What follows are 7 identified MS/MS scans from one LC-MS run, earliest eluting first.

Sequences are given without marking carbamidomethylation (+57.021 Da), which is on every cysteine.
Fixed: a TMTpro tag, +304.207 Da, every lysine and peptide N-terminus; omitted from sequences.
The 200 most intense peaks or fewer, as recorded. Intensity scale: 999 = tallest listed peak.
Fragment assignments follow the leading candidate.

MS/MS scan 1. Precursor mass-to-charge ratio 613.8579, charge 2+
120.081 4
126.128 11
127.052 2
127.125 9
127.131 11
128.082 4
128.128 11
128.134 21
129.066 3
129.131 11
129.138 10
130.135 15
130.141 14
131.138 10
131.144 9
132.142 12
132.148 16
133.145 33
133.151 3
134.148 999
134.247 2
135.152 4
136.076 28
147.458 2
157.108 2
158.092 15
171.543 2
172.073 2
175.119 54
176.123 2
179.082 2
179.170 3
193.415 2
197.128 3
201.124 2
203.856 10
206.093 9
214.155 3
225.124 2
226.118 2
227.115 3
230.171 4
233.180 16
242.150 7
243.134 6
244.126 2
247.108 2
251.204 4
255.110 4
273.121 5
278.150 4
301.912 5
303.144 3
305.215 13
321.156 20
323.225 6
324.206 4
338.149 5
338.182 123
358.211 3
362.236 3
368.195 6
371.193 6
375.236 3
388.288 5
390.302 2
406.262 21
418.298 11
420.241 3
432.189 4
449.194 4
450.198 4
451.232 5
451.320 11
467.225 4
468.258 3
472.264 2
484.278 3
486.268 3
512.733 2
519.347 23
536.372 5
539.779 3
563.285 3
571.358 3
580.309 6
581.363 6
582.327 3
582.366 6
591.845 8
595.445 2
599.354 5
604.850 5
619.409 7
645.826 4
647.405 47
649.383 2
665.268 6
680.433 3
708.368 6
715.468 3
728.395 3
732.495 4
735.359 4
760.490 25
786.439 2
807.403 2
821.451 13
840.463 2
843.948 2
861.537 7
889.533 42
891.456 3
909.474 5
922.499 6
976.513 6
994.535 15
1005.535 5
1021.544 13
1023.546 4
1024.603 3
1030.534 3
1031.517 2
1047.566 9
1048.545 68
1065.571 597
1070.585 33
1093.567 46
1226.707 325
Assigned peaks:
y(1): 175.119
y(2): 338.182
y(3): 467.225
y(4): 580.309
y(5): 708.368
y(6): 821.451
b(1): 406.262
b(2): 519.347
b(3): 647.405
b(4): 760.490
b(5): 889.533
y(1)-H2O: 157.108
y(1)-NH3: 158.092
y(2)-NH3: 321.156
y(3)-NH3: 450.198
y(4)-NH3: 563.285
a(3): 619.409
a(4): 732.495
a(5): 861.537
parent-H2O++: 604.850
parent: 1226.707
int(QLE): 371.193
int(LQLE): 484.278
Imm-Y: 136.076
tag ion: 305.215
reporter: 126.128
reporter: 127.125
reporter: 127.131
reporter: 128.128
reporter: 128.134
reporter: 129.131
reporter: 129.138
reporter: 130.135
reporter: 130.141
reporter: 131.138
reporter: 131.144
reporter: 132.142
reporter: 132.148
reporter: 133.145
reporter: 133.151
reporter: 134.148
reporter: 135.152
y(1) iso1: 176.123
Call: TLQLEYR - 0.98
Formula: C49[13C]7H92N12[15N]2O16; Explained intensity: 65%; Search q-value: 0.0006; Neutral mass: 1225.701 Da; Order not fixed by the main ion series: none

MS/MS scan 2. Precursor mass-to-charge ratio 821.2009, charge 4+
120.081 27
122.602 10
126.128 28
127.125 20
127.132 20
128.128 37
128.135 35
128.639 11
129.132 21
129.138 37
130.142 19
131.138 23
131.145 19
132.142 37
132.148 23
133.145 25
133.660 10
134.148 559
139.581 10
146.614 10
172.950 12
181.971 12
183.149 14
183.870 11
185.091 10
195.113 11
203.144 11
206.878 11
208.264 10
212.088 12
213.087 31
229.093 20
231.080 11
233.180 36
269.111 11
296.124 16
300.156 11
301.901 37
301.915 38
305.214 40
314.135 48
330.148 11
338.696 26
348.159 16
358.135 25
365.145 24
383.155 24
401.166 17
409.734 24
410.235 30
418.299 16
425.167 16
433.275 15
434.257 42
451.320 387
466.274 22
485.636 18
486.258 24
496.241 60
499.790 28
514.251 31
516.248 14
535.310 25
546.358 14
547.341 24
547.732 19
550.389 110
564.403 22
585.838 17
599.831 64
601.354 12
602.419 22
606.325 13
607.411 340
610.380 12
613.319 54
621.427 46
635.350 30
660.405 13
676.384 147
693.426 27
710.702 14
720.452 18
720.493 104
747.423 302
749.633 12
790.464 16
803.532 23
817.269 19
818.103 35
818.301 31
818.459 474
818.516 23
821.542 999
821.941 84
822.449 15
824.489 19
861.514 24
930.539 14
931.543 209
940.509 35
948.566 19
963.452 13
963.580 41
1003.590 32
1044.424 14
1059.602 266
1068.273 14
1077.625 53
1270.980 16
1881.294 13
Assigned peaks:
y(1): 451.320
y(2): 550.389
y(3): 607.411
y(4): 720.493
y(6): 963.580
y(7): 1077.625
b(1): 434.257
b(2): 547.341
b(3): 676.384
b(4): 747.423
b(5): 818.459
b(6): 931.543
b(7): 1059.602
a(5): 790.464
int(PD-CO): 185.091
int(PD): 213.087
int(NN): 229.093
int(PDT-H2O): 296.124
int(EIG): 300.156
int(PDT): 314.135
int(VM[Oxidation]T-H2O): 330.148
int(VM[Oxidation]T): 348.159
int(NNE): 358.135
int(PDTS): 401.166
int(PDTSL): 514.251
int(PDTSLV): 613.319
tag ion: 305.214
reporter: 126.128
reporter: 127.125
reporter: 127.132
reporter: 128.128
reporter: 128.135
reporter: 129.132
reporter: 129.138
reporter: 130.142
reporter: 131.138
reporter: 131.145
reporter: 132.142
reporter: 132.148
reporter: 133.145
reporter: 134.148
Call: ELEAAIQPDTSLVSVM[Oxidation]TVNNEIGVK - 0.99
Formula: C130[13C]14H243N31[15N]4O48S; Explained intensity: 60%; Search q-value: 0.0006; Neutral mass: 3280.774 Da; Order not fixed by the main ion series: P8-V18, N20-E21

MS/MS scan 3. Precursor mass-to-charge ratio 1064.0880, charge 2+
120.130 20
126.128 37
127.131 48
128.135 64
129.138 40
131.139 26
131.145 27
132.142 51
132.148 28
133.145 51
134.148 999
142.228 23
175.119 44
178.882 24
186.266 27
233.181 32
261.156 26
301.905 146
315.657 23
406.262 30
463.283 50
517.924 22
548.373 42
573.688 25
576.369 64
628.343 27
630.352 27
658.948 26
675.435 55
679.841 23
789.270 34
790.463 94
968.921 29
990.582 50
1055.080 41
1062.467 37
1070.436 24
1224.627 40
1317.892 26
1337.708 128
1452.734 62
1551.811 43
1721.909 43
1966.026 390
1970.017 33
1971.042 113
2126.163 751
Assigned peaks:
y(1): 175.119
y(12): 1224.627
y(13): 1337.708
y(14): 1452.734
y(15): 1551.811
y(17): 1721.909
b(1): 406.262
b(2): 463.283
b(3): 576.369
b(4): 675.435
b(5): 790.463
b(7): 990.582
a(3): 548.373
parent-H2O++: 1055.080
reporter: 126.128
reporter: 127.131
reporter: 128.135
reporter: 129.138
reporter: 131.139
reporter: 131.145
reporter: 132.142
reporter: 132.148
reporter: 133.145
reporter: 134.148
Call: TGIVDISILTTGMSATSR - 0.90
Formula: C84[13C]7H160N22[15N]2O31S; Explained intensity: 53%; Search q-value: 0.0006; Neutral mass: 2126.161 Da; Order not fixed by the main ion series: I8-S17

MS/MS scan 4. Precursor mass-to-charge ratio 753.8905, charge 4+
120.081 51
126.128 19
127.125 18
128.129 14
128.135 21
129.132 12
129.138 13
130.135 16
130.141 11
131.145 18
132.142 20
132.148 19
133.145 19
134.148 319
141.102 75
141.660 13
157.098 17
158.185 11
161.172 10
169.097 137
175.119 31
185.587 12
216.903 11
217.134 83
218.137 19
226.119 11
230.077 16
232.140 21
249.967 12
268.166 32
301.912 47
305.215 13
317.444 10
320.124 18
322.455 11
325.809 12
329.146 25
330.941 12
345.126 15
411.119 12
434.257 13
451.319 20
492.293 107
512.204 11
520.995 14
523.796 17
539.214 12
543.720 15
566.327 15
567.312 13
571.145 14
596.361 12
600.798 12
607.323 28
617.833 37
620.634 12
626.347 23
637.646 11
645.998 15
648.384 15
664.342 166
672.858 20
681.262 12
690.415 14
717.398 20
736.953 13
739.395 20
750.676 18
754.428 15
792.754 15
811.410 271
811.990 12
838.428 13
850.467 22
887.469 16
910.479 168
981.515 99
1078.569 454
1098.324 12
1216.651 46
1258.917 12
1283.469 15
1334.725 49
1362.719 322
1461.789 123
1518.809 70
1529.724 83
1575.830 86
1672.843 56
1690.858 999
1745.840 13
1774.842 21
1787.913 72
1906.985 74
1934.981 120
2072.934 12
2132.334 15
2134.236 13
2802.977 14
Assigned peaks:
y(1): 175.119
y(2): 232.140
y(4): 492.293
y(5): 607.323
y(6): 664.342
y(7): 811.410
y(8): 910.479
y(9): 981.515
y(10): 1078.569
b(1): 434.257
b(6)++: 523.796
b(7)++: 567.312
b(8)++: 617.833
b(9): 1362.719
b(10): 1461.789
b(11): 1518.809
b(12): 1575.830
b(13): 1690.858
b(14): 1787.913
b(15): 1934.981
b(8)-H2O: 1216.651
b(9)-H2O++: 672.858
b(13)-H2O: 1672.843
a(9): 1334.725
a(15): 1906.985
int(PA-CO): 141.102
int(VG): 157.098
int(PA): 169.097
int(GGD): 230.077
int(PAV): 268.166
int(FGD): 320.124
int(VGGD): 329.146
Imm-F: 120.081
tag ion: 305.215
reporter: 126.128
reporter: 127.125
reporter: 128.129
reporter: 128.135
reporter: 129.132
reporter: 129.138
reporter: 130.135
reporter: 130.141
reporter: 131.145
reporter: 132.142
reporter: 132.148
reporter: 133.145
reporter: 134.148
Call: EVRVEESTQVGGDPFPAVFGDFLGR - 0.99
Formula: C129[13C]7H207N33[15N]2O42; Explained intensity: 83%; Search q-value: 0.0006; Neutral mass: 3011.533 Da; Order not fixed by the main ion series: V2-E6, F22-L23

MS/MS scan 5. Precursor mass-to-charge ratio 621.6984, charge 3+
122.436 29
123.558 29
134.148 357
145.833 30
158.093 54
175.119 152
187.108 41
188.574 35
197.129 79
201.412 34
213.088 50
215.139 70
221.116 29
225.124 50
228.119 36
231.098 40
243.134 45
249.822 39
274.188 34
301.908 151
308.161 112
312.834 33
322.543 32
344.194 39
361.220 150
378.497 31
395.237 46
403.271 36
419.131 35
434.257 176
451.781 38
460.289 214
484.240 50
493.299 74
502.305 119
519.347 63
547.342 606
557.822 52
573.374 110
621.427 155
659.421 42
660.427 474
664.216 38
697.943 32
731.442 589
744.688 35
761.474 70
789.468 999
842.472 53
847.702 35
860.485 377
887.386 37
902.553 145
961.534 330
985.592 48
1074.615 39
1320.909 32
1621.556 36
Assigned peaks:
y(1): 175.119
y(2): 274.188
y(3): 361.220
y(4): 460.289
y(5): 573.374
y(7): 731.442
y(8): 860.485
y(9): 961.534
y(10): 1074.615
b(1): 434.257
b(2): 547.342
b(3): 660.427
b(4): 789.468
b(5): 902.553
y(1)-NH3: 158.093
y(3)-NH3: 344.194
y(8)-H2O: 842.472
b(6)-H2O: 985.592
a(2): 519.347
a(4): 761.474
int(VS): 187.108
int(LT-H2O): 197.129
int(TE-H2O): 213.088
int(LT): 215.139
int(IE-H2O): 225.124
int(TE): 231.098
int(IE): 243.134
reporter: 134.148
Call: ELIELTEASLVSVR - 0.99
Formula: C76[13C]7H144N18[15N]2O27; Explained intensity: 78%; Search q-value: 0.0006; Neutral mass: 1862.073 Da; Order not fixed by the main ion series: A8-S9

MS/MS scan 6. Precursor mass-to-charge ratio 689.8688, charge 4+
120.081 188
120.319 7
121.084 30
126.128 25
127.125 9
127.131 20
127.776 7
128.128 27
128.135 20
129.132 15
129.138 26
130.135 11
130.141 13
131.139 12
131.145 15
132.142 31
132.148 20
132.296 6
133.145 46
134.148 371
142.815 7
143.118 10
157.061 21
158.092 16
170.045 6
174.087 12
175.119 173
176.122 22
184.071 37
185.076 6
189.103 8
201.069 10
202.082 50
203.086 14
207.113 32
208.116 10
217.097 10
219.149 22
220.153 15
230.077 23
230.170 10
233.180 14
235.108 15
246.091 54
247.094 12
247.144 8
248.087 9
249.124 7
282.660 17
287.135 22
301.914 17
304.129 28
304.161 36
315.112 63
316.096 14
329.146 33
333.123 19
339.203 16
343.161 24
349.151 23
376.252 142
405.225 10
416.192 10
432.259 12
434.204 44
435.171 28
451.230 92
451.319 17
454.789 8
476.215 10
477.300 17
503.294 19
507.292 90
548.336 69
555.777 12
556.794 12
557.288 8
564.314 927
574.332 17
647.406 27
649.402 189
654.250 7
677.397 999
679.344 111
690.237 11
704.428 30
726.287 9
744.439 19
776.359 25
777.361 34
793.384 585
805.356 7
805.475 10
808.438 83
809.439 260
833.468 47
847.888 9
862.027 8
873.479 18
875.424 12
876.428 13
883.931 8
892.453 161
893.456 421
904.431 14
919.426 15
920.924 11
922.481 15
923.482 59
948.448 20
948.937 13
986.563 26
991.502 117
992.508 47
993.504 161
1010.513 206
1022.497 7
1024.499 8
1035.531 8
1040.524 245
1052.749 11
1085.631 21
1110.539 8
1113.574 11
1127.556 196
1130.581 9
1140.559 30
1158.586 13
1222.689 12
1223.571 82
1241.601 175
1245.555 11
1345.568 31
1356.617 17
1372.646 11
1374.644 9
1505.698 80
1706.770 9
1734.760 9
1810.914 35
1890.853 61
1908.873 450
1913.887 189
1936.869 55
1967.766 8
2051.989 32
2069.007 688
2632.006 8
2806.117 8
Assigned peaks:
y(1): 175.119
y(4): 432.259
y(5): 503.294
y(6): 574.332
y(8): 744.439
y(9): 873.479
y(10): 986.563
y(11): 1085.631
y(12): 1222.689
y(17): 1810.914
b(2): 477.300
b(3): 548.336
b(4): 647.406
b(5): 704.428
b(6): 833.468
b(17)++: 1035.531
y(1)-NH3: 158.092
a(6): 805.475
reporter: 126.128
reporter: 127.125
reporter: 127.131
reporter: 128.128
reporter: 128.135
reporter: 129.132
reporter: 129.138
reporter: 130.135
reporter: 130.141
reporter: 131.139
reporter: 131.145
reporter: 132.142
reporter: 132.148
reporter: 133.145
reporter: 134.148
y(1) iso1: 176.122
Call: TAAVGEICEEGLHVLEGLAASGLR - 0.90
Formula: C112[13C]7H199N31[15N]2O39S; Explained intensity: 13%; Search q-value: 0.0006; Neutral mass: 2755.446 Da; Order not fixed by the main ion series: T1-A2, C8-L12, S21-L23

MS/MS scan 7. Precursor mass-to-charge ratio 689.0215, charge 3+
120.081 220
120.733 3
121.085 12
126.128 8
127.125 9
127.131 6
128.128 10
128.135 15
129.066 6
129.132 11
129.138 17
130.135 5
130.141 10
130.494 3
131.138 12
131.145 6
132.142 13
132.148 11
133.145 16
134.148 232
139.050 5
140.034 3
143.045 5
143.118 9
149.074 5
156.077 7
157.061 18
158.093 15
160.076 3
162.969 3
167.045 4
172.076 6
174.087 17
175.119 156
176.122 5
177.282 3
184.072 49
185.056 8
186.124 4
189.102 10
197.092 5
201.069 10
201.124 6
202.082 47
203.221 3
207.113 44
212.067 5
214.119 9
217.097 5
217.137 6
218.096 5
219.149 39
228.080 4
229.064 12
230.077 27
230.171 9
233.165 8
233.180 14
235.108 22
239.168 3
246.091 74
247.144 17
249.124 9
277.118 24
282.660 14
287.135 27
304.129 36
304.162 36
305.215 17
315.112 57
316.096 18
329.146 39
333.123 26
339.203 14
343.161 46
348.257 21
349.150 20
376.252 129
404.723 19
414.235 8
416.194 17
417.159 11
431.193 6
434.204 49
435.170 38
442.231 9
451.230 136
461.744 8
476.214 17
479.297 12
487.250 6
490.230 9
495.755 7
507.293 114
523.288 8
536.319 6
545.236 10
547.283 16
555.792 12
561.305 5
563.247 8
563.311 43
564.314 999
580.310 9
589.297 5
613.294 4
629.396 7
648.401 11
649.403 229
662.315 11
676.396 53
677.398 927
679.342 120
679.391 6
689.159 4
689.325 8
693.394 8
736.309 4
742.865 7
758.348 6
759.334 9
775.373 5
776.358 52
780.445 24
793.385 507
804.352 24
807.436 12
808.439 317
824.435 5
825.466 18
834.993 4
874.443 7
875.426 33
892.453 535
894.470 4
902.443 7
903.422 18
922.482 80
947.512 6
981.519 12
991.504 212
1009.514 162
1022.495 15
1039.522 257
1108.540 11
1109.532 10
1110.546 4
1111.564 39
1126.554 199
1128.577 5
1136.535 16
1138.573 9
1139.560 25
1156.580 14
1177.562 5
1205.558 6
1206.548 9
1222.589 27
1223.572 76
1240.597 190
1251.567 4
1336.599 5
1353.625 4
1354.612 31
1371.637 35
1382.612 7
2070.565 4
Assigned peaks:
y(1): 175.119
y(2): 304.162
y(3): 451.230
y(4): 564.314
y(4)++: 282.660
y(5): 679.342
b(1): 376.252
b(2): 507.293
b(7): 1039.522
y(1)-NH3: 158.093
y(2)-NH3: 287.135
y(3)-NH3: 434.204
y(4)-NH3: 547.283
y(5)-NH3: 662.315
b(7)-NH3: 1022.495
a(1): 348.257
a(2): 479.297
int(MNS-H2O): 315.112
int(MNS): 333.123
int(NSF): 349.150
Imm-F: 120.081
tag ion: 305.215
reporter: 126.128
reporter: 127.125
reporter: 127.131
reporter: 128.128
reporter: 128.135
reporter: 129.132
reporter: 129.138
reporter: 130.135
reporter: 130.141
reporter: 131.138
reporter: 131.145
reporter: 132.142
reporter: 132.148
reporter: 133.145
reporter: 134.148
Imm-F iso1: 121.085
y(1) iso1: 176.122
Call: AMSIMNSFVTDIFER - 0.99
Formula: C85[13C]7H146N20[15N]2O27S2; Explained intensity: 36%; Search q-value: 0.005; Neutral mass: 2064.043 Da; Order not fixed by the main ion series: S3-S7, F8-T10

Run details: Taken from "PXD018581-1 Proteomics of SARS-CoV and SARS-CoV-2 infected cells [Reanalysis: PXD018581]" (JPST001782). Samples were multiplexed with TMT labelling, so each run holds several conditions. Sample conditions: organism: Homo sapiens; strain: H1299; material: cells. Proteolytic enzyme: trypsin. Tandem mass spectra were obtained on Q Exactive HF-X.